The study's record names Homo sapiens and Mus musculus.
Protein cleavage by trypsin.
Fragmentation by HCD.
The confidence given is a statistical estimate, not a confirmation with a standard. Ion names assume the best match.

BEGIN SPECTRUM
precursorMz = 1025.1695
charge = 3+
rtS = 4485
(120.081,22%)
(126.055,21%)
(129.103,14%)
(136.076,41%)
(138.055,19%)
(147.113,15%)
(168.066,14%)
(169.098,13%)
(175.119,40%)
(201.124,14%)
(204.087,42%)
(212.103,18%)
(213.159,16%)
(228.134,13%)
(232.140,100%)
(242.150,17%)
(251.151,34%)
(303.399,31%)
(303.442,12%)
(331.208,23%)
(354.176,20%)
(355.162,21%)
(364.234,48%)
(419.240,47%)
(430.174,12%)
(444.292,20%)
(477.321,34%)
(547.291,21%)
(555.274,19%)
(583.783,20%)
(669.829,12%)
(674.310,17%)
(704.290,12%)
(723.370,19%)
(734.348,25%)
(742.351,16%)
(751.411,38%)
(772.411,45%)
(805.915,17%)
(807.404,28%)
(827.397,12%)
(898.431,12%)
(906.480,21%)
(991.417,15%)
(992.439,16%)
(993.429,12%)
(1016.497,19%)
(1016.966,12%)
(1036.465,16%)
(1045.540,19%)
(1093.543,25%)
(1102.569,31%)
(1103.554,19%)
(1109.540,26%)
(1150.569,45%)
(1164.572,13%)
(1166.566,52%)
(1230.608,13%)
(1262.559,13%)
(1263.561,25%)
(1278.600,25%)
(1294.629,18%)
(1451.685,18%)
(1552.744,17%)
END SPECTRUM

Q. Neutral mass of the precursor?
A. 3072.487 Da, found by subtracting 1.00728 from the m/z and multiplying the difference by 3.

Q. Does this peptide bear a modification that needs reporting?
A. Yes, the peptide has oxidation on M22.

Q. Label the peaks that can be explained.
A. 175.119 [y1 +R], 232.140 [y2 +G], 331.208 [y3 +V], 444.292 [y4 +L], 751.411 [y7 +SGY], 898.431 [y8 +M[Oxidation]], 1109.540 [y10 +PN], 555.274 [y10++], 1166.566 [y11 +G], 583.783 [y11++], 1294.629 [y12 +Q], 251.151 [b2 +IH], 364.234 [b3 +I], 477.321 [b4 +L], 906.480 [b8], 669.829 [b12++], 734.348 [b13++ +E], 1045.540 [y10-CH4SO], 1102.569 [y11-CH4SO], 242.150 [int(VAA)], 354.176 [int(AQGP)], 430.174 [int(PSMN)], 136.076 [imm(Y)]

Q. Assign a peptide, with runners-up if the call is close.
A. IHILPSMNPDGYEVAAAQGPNM[Oxidation]SGYLVGR
Reliability: 99%
Next best: n/a

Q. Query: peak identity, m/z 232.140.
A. The peak at m/z 232.140 belongs to y2, i.e. the last 2 residues (GR), charge 1+.

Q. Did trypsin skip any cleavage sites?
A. No, none.

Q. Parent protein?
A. Carboxypeptidase N catalytic chain (Cpn1, Q9JJN5, Mus musculus), residues 123 to 151.

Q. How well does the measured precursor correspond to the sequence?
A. Using the theoretical m/z of 1025.1672, one obtains an error of +2.3 ppm.